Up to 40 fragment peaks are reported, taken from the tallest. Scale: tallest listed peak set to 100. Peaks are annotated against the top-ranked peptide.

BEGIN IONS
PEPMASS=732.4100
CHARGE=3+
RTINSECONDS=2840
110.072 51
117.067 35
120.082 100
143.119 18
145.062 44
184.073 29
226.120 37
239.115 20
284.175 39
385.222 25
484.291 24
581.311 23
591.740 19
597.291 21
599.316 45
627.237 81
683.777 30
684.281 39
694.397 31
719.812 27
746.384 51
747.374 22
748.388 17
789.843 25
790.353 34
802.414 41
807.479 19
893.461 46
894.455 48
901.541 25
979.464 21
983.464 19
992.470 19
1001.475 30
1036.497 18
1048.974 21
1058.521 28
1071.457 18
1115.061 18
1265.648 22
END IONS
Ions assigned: 120.08 [imm. F]; 581.31 [y5]; 694.40 [y6]; 807.48 [y7]; 901.54 [b8]
Putative IDs:
- RIFGNLTVMENLILATYAR - 0.60

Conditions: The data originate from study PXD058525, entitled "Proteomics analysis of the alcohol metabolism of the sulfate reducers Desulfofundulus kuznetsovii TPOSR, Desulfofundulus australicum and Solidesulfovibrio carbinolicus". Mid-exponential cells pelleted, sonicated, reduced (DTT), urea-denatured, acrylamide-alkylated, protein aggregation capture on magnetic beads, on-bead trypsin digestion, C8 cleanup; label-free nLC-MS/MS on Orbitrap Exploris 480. Conditions of this sample: material: cells; genotype: wild type; treatment: electron donor: ethanol; dose: 20 mM; medium: sulfate basal medium with cobalt and vitamin B12; time: mid-exponential phase. The digesting enzyme was trypsin. Note that the data were acquired on Orbitrap Exploris 480 with HCD fragmentation.